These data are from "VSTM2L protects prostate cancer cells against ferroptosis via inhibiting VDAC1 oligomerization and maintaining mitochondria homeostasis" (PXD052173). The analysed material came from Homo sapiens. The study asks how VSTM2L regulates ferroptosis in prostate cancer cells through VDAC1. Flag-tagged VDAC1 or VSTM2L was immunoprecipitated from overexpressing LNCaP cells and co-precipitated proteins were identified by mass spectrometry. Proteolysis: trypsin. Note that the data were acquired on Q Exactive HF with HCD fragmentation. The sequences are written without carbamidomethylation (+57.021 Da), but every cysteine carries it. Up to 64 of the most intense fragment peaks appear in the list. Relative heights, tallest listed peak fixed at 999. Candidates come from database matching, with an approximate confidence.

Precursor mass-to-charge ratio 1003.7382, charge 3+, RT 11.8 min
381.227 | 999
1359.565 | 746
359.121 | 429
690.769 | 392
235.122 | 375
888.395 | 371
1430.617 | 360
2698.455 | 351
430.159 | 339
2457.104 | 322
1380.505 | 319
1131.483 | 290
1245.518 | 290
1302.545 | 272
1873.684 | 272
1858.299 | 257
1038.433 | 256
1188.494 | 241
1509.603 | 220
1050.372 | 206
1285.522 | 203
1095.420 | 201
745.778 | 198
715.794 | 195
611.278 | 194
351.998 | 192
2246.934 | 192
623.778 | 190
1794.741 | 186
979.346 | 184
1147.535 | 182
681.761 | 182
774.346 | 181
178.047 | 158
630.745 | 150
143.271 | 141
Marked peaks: y3 +PHK (381.227), y5 +DD (611.278), y6 +Y (774.346), y7 +N (888.395), y10 +GGE (1131.483), y11 +G (1188.494), y12 +G (1245.518), y13 +G (1302.545), y14 +G (1359.565), y15 +A (1430.617), y15(2+) (715.794), b3 +[Formyl]-TDN (359.121), b4 +A (430.159), b12 (1095.420), b17 (1380.505), b17(2+) (690.769), y13-17 (1285.522), b17-18(2+) (681.761), b19-18(2+) (745.778), internal PH (235.122)
First choice: [Formyl]-TDNAGDQHGGGGGGGGGAGAAGGGGGGENYDDPHK
Conf.: 0.40
Lower-ranked matches: none
Observed mass: 3008.193 Da